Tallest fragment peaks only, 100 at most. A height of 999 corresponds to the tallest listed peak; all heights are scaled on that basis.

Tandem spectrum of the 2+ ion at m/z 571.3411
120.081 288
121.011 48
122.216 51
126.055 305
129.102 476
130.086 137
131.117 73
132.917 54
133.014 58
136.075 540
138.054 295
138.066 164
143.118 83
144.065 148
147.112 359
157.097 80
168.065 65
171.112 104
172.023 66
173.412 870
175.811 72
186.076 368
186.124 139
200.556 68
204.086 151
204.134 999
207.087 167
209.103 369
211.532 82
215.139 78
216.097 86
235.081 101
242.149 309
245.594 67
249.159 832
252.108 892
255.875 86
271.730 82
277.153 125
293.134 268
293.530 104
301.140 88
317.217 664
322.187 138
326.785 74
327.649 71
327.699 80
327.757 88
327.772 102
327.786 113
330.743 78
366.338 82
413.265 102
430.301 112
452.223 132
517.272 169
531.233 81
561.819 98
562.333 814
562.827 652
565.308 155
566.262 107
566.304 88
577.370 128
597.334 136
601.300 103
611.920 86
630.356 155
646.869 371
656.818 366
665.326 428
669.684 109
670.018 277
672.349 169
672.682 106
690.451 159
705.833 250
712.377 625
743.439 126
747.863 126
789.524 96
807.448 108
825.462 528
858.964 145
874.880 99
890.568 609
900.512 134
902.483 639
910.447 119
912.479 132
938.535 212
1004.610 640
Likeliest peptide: HNTVIFILGK (confident)
Elemental formula: C54H88N14O13
Theoretical neutral mass: 1140.6655 Da
Mass error: +1.9 ppm
Bond coverage: 9 of 9
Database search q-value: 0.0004
Protein's organism: Homo sapiens
Fragment ions:
  120.081 immonium F
  129.102 y1-18
  130.086 y1-17
  143.118 int. LG-28
  147.112 y1
  171.112 int. LG
  186.124 y2-18
  204.134 y2
  216.097 int. NT
  235.081 b2-17
  252.108 b2
  317.217 y3
  430.301 y4
  452.223 b4
  562.333 precursor-18(2+)
  562.827 precursor-17(2+)
  565.308 b5
  577.370 y5
  690.451 y6
  712.377 b6
  789.524 y7
  807.448 b7-18
  825.462 b7
  890.568 y8
  938.535 b8
  1004.610 y9

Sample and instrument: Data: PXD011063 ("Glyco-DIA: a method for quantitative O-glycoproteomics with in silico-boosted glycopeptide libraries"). The sample comes from Homo sapiens. Experimental condition: material: cells; extract: tryptic digest, VVA lectin enrichment (Tn glycopeptides). The proteins had been digested by trypsin. Instrument used: Orbitrap Fusion. Fragmentation used: HCD.